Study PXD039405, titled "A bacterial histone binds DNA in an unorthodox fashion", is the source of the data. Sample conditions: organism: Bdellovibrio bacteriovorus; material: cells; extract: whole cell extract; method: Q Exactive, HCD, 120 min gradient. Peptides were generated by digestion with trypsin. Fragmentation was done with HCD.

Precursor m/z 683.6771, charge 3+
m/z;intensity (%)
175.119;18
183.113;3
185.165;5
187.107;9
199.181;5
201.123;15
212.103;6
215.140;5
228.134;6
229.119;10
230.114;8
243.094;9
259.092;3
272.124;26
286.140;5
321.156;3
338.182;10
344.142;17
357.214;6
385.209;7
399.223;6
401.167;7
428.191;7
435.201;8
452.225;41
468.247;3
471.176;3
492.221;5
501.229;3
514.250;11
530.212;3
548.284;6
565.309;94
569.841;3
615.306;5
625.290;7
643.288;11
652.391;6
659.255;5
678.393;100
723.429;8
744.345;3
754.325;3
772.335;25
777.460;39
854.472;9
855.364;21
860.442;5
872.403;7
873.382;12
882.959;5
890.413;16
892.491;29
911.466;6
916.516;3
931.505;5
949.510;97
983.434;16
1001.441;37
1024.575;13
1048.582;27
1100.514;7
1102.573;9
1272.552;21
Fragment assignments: {"y1 +R": 175.12, "y2 +Y": 338.18, "y3 +N": 452.23, "y4 +L": 565.31, "y5 +L": 678.39, "y6 +V": 777.46, "y7 +D": 892.49, "y8 +G": 949.51, "y9 +V": 1048.58, "b2 +LN[Deamidated]": 229.12, "b3 +G": 286.14, "b4 +V": 385.21, "b5 +E": 514.25, "b6 +E": 643.29, "b7 +E": 772.34, "b8 +T": 873.38, "b9 +Q": 1001.44, "b10 +V": 1100.51, "b12 +GD": 1272.55, "y2-NH3": 321.16, "y3-NH3": 435.20, "y4-NH3": 548.28, "y8-H2O": 931.51, "b6-H2O": 625.29, "b7-H2O": 754.33, "b8-H2O": 855.36, "b9-H2O": 983.43, "a2": 201.12, "a4": 357.21, "a7": 744.35, "int. TQ-H2O": 212.10, "int. QV": 228.13, "int. TQ": 230.11, "int. EE": 259.09, "int. N[Deamidated]GV": 272.12, "int. N[Deamidated]GVE": 401.17}
Likeliest peptide: LN[Deamidated]GVEEETQVGDVLLNYR
Confidence in the match: fairly confident, 95%
Modified residues: deamidation on N2; Calculated mass: 2048.0062 Da; Mass error: +1.6 ppm; Bond coverage: 16 of 17; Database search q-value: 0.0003; Species: Bdellovibrio bacteriovorus; Order not fixed by the main ion series: L1-N2